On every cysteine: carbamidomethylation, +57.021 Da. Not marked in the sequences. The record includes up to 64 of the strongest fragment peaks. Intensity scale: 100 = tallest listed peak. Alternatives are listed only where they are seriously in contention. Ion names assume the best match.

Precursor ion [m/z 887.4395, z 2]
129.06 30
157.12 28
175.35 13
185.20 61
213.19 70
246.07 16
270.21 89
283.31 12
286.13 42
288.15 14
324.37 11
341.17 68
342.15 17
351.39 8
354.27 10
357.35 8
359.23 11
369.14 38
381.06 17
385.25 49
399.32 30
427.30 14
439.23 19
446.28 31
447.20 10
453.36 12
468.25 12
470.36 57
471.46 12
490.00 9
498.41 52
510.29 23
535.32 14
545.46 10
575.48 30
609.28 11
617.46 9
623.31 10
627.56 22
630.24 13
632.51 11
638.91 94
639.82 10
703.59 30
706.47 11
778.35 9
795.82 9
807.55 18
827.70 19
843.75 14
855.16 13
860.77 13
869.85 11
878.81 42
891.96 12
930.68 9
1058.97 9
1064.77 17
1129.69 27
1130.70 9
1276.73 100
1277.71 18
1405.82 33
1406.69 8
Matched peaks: 157.12 y1-H2O, 175.35 y1, 185.20 a2, 213.19 b2, 270.21 b3, 288.15 y2, 351.39 b4-H2O, 359.23 y3, 369.14 b4, 470.36 a5 or y4-H2O, 498.41 b5, 575.48 y5, 638.91 y12++, 703.59 y13++, 706.47 y6, 807.55 y7, 878.81 prec-H2O++, 1064.77 y10, 1276.73 y12, 1277.71 y12 isotope, 1405.82 y13, 1406.69 y13 isotope
Proposed sequence: VIGVEPDDAATMSEALR
Confidence in the match: secure, 99%
Chemical formula: C74H124N20O28S | Error: +1.7 ppm | Matched intensity: 54% | Backbone bonds with an ion: 11 of 16 | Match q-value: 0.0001 | Source protein: L-threonine dehydratase (ilvA, A0A2N9AQA7) | Position in protein: 238-254 | Taxon: Methylorubrum extorquens

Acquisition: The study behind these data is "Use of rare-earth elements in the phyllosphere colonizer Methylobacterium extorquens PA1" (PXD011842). The origin of the sample is Methylorubrum extorquens PA1. Peptides were generated by digestion with trypsin. MS2 spectra: HCD, acquired on Orbitrap Fusion. Fragment tolerance: 0.5 m/z.